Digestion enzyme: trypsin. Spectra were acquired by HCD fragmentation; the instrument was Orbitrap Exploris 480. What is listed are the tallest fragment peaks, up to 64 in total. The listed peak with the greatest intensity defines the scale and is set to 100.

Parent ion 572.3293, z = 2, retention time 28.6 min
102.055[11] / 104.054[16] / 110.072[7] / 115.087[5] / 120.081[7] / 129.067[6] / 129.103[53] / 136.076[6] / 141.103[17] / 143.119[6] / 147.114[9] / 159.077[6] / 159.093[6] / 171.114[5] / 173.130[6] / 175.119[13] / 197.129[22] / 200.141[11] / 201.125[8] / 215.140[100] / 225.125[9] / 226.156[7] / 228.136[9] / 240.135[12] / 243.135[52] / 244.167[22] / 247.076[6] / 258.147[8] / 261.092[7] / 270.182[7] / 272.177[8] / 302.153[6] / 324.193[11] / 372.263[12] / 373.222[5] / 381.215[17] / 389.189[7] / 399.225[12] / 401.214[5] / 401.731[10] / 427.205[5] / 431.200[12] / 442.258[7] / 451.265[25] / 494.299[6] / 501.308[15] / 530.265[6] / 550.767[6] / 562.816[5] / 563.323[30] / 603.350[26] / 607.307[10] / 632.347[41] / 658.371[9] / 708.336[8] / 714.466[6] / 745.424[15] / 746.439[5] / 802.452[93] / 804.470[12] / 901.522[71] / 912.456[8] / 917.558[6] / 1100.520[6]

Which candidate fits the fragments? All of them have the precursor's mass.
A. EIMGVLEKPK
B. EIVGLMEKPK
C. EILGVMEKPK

Choose B, EIVGLMEKPK. Count of matched b and y ions: 9 for A, 13 for B and 8 for C.

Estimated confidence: very strong
Fragment ions: 215.14 is a2, 802.45 is y7, 901.52 is y8, 129.10 is y1-H2O, 243.14 is b2, 632.35 is y5, 563.32 is precursor-H2O²⁺, 451.27 is y8²⁺, 244.17 is y2, 381.22 is b4-H2O, 104.05 is imm M, 501.31 is y4, 745.42 is y6, 431.20 is int(GLME), 240.14 is int(EK-H2O), 399.23 is b4, 372.26 is y3, 102.06 is a1, 324.19 is b3-H2O, 401.73 is y7²⁺, 225.13 is b2-H2O, 147.11 is y1, 258.15 is int(EK), 270.18 is int(IVG), 389.19 is int(MEK), 226.16 is y2-H2O, 442.26 is y8-H2O²⁺, 261.09 is int(ME), 494.30 is b5-H2O, 302.15 is int(GLM), 143.12 is int(GL-CO), 373.22 is y6²⁺, 171.11 is int(GL)